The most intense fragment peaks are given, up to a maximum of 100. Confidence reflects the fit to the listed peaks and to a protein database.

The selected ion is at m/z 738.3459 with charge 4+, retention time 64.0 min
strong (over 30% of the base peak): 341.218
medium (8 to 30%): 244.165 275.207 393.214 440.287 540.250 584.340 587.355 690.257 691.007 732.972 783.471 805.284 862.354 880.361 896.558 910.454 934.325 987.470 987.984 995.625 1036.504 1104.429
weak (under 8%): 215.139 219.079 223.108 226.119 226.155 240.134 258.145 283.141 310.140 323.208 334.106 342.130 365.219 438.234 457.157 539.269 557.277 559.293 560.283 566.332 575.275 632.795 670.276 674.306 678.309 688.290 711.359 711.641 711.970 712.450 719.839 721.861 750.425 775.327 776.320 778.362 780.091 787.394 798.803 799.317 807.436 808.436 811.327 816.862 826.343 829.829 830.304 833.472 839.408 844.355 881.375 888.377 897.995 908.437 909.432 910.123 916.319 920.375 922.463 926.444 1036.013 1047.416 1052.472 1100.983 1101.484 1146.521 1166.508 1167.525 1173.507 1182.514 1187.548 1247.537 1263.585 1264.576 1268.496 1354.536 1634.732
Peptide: EKEN(deam)GFSSPPQIKDEPEDDGYFVPPK - 90%
PTMs: deamidation on N4 | Monoisotopic mass: 2949.3556 Da | Precursor error: -0.4 ppm | Backbone bonds with an ion: 11 of 25 | Protein match: DNA topoisomerase 1 (TOP1, P11387) | Protein positions: 105-130 | Neutral mass: 2949.354 Da | Residues the ladder does not order: E1-K2, E3-S8, P10-E15, P16-D18, P25-K26
Explained peaks:
226.155 → y2-H2O
240.134 → b2-H2O
244.165 → y2
258.145 → b2
323.208 → y3-H2O
341.218 → y3
342.130 → int(DEP)
440.287 → y4
457.157 → int(PEDD)
587.355 → y5
688.290 → b6-H2O
691.007 → y18³⁺
750.425 → y6
775.327 → b7-H2O
776.320 → b7-NH3
807.436 → y7
862.354 → b8-H2O
880.361 → b8
922.463 → y8
987.470 → y17²⁺
1036.013 → y18²⁺
1100.983 → b20²⁺
1101.484 → b20²⁺ isotope
1173.507 → b21-H2O²⁺
1182.514 → b21²⁺
1187.548 → y21-H2O²⁺
1247.537 → b22-NH3²⁺
1263.585 → y11

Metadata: Taxon: Homo sapiens. Experimental condition: method: label-free. For digestion, trypsin was used. The spectra were recorded with HCD fragmentation.